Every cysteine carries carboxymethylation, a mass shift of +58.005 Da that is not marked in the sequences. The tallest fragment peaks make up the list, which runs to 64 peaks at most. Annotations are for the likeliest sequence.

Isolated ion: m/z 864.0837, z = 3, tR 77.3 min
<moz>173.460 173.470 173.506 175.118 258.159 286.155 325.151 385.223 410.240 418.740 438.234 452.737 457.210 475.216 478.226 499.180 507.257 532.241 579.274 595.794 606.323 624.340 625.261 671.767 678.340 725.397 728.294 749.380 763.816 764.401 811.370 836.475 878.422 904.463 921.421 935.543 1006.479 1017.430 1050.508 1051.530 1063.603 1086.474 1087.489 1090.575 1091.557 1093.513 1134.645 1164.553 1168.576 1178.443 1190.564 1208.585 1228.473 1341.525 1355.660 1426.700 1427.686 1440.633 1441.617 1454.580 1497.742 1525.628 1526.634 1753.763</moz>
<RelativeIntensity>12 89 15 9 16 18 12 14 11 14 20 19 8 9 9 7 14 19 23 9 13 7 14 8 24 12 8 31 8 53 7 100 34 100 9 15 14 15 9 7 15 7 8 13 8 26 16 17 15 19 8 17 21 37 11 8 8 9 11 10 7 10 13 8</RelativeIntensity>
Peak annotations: 175.118 = y1; 286.155 = y2-H2O; 478.226 = y4; 579.274 = y5; 595.794 = b13-H2O^2; 678.340 = y6; 749.380 = y7; 878.422 = y8; 1006.479 = y9; 1050.508 = b11; 1093.513 = y10; 1164.553 = y11; 1190.564 = b13-H2O; 1208.585 = b13; 1355.660 = b14; 1426.700 = b15; 1497.742 = b16
Assignment: AAEELASGHLASAFAASQEAVTSSER (fairly confident)
Mods: none
Mass error: -0.5 ppm
Explained intensity: 24%
Order taken from the database: A1-A11, S12-A13, S23-E25

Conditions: Taxon: Sus scrofa. Conditions of this sample: material: vocal fold; treatment: native (not decellularized). Cleaved with trypsin. Measurements were performed with Orbitrap Fusion as the instrument.